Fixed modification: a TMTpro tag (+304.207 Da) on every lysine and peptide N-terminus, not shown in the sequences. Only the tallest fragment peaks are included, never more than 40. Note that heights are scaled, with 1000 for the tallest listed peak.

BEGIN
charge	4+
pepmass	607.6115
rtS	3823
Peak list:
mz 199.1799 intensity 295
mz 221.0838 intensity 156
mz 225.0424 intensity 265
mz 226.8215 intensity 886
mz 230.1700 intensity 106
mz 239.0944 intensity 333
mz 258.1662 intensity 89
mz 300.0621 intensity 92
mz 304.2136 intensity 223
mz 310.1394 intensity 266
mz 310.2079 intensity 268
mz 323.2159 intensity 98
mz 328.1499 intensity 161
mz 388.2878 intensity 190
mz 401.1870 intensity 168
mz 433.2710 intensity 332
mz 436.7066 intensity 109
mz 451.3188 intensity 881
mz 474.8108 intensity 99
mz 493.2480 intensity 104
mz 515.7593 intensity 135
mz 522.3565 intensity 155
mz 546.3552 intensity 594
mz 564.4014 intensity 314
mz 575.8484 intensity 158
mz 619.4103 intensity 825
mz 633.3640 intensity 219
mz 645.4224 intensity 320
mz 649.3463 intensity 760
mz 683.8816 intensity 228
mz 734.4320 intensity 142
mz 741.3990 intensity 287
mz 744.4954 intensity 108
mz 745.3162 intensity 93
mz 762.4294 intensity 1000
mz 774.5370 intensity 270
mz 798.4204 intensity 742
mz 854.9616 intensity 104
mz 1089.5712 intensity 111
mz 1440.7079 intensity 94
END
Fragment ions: 451.3188 -> y1 | 564.4014 -> y2 | 433.2710 -> b1 | 546.3552 -> b2 | 645.4224 -> b3 | 744.4954 -> b4
Best match: QIVVDEDAKADAIK [0.90]
Mods: only the fixed ones; Elemental formula: C89[13C]21H186N20[15N]6O33; Calculated monoisotopic mass: 2426.4202 Da; Precursor mass error: -1.4 ppm; Bond coverage: 6 of 13; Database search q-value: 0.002; From protein: peptidylprolyl isomerase (ppiC, Q6MRQ6); Position in protein: 184-197; Organism: Bdellovibrio bacteriovorus; Residues whose order the peaks leave open: D5-A12
Probable co-eluting peptide: DTQIPTELPAK, 3+, precursor 607.69. Ions: 522.3565 -> y2 | 619.4103 -> y3 | 649.3463 -> b3 | 762.4294 -> b4 | 1089.5712 -> b7

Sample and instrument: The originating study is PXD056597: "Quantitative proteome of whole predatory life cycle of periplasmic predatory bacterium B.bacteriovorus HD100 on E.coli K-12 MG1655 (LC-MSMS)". This one is from Bdellovibrio bacteriovorus HD100. Cell pellets boiled in SDS/DTT, SP3 cleanup, trypsin digestion, TMTpro 18-plex labelling with pooled reference, high-pH reversed-phase prefractionation into 9 pools, nano-LC C18 DDA on Orbitrap with HCD. Conditions of this sample: strain: HD100 and K-12 MG1655; material: cell pellet; genotype: wild type; medium: Ca/HEPES buffer. Protease used: trypsin. The instrument used was Orbitrap Fusion Lumos.